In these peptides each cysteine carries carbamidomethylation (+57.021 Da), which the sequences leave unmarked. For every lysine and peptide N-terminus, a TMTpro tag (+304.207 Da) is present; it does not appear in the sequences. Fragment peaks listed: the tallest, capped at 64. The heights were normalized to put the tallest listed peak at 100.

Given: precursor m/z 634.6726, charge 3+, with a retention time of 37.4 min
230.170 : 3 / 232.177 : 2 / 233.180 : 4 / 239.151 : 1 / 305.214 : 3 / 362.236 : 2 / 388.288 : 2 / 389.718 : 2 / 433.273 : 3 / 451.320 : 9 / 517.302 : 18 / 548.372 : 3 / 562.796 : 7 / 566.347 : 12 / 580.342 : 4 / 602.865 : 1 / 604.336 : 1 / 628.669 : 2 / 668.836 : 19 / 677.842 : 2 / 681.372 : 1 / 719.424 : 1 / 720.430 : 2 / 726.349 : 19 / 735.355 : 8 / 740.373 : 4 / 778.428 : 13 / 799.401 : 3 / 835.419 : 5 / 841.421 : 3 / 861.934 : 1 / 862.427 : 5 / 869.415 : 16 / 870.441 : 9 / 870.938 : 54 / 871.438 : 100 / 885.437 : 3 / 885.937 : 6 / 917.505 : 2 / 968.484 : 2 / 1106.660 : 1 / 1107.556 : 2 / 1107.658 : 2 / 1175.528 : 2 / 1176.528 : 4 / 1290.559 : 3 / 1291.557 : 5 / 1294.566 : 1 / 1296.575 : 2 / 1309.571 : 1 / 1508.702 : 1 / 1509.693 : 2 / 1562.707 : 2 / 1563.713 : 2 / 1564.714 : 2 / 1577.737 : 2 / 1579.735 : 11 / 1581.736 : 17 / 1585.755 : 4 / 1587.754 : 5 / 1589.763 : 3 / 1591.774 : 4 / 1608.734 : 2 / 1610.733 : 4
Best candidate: GAFCEVRPDDK
Assignment confidence: 99%
Theoretical neutral mass: 1900.9962 Da
Bonds covered: 10 of 10
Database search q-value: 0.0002
Protein: Protein O-GlcNAcase (Oga, Q9EQQ9)
Location: 875-885
Organism: Mus musculus
Order taken from the database: none
Peak labels: 451.320 -> y1, 566.347 -> y2, 681.372 -> y3, 778.428 -> y4, 389.718 -> y4^2, 517.302 -> y6^2, 362.236 -> b1, 433.273 -> b2, 580.342 -> b3, 740.373 -> b4, 869.415 -> b5, 968.484 -> b6, 562.796 -> b7^2, 668.836 -> b9^2, 726.349 -> b10^2, 917.505 -> y5-17, 1107.556 -> b7-17, 841.421 -> a5, 628.669 -> parent-18^3, 305.214 -> intact tag

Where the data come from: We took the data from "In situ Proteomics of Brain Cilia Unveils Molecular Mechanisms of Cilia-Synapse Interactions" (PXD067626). The sample was obtained from Mus musculus. Experimental condition: extract: streptavidin-enriched biotinylated proteins; fraction: fraction 5. The peptides come from proteins digested with trypsin. How were the ions fragmented? By HCD.